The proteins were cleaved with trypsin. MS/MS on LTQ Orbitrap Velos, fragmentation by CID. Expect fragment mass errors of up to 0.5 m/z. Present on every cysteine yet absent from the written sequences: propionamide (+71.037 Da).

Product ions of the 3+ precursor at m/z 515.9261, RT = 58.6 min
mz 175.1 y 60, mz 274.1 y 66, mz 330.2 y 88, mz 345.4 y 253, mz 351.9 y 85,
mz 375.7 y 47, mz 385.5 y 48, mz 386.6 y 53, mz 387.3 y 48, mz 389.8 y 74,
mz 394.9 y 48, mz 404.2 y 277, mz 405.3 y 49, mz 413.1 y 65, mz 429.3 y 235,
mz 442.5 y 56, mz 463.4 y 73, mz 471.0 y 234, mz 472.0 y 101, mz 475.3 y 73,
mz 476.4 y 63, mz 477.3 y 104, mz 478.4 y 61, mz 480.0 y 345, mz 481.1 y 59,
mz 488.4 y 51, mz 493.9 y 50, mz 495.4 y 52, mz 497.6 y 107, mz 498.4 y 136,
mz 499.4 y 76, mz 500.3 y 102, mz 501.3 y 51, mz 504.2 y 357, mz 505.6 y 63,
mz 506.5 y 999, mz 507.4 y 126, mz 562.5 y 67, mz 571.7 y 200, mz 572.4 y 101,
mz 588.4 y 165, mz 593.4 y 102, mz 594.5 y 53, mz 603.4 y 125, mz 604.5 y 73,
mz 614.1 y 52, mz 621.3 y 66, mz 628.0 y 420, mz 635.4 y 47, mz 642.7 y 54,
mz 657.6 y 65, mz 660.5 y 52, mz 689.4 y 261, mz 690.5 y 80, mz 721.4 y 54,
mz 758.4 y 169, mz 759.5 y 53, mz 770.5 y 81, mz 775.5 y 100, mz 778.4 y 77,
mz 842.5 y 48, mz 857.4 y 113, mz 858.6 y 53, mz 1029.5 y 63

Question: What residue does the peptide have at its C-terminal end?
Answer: That is arginine (R).

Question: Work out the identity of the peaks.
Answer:
175.1: y(1)+ +R
404.2: y(3)+ +ND
588.4: y(5)+ +AL
689.4: y(6)+ +T
345.4: y(6)++
394.9: y(7)++ +V
274.1: b(2)+ +SW
758.4: b(6)+
857.4: b(7)+ +V
429.3: b(7)++
480.0: b(8)++ +T
1029.5: b(9)+ +A
500.3: y(4)-NH3+
628.0: y(11)-H2O++
498.4: b(4)-H2O+
471.0: b(8)-H2O++
506.5: b(9)-H2O++
405.3: y(3)+ isotope
690.5: y(6)+ isotope
759.5: b(6)+ isotope
858.6: b(7)+ isotope

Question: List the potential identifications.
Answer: SWNQELVTALNDR (99%)

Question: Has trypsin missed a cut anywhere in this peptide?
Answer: None present.

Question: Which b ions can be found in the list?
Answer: b2, b6, b7, b8 and b9.

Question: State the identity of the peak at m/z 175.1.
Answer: mz=175.1; ion=y(1)+; description=the last residue (R), charge 1+

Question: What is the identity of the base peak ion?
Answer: Peak m/z 506.5 -> b(9)-H2O++: the first 9 residues (SWNQELVTA), charge 2+ after loss of water.